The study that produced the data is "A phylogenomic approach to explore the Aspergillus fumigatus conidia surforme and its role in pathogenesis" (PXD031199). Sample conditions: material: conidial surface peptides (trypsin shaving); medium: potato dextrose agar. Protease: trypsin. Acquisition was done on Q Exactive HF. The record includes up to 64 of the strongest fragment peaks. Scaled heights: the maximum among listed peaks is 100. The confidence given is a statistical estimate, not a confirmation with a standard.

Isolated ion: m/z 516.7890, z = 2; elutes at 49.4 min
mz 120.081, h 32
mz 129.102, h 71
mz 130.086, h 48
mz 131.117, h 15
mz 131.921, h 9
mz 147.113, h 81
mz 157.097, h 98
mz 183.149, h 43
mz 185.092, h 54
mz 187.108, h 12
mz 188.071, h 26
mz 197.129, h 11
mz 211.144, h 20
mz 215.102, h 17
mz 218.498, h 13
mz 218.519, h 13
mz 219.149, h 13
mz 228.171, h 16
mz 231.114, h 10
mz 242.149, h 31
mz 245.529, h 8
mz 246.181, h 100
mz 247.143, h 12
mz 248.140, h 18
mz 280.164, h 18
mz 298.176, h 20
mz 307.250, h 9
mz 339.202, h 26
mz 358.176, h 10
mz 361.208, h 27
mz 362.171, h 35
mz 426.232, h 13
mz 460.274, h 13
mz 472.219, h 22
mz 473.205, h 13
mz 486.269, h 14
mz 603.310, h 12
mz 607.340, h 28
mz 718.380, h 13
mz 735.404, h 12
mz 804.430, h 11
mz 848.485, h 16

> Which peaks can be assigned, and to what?
147.11 [y1], 246.18 [y2], 361.21 [y3], 460.27 [y4], 607.34 [y5], 735.40 [y6], 848.49 [y7], 185.09 [b2], 298.18 [b3], 426.23 [b4], 129.10 [y1-18], 130.09 [y1-17], 228.17 [y2-18], 718.38 [y6-17], 280.16 [b3-18], 157.10 [a2], 183.15 [internal PL-28], 187.11 [internal VD-28], 211.14 [internal PL], 215.10 [internal VD], 219.15 [internal FV-28], 242.15 [internal LQ], 247.14 [internal FV], 339.20 [internal PLQ], 362.17 [internal FVD], 486.27 [internal PLQF], 120.08 [imm(F)]

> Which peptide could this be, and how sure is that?
SPLQFVDVK 99%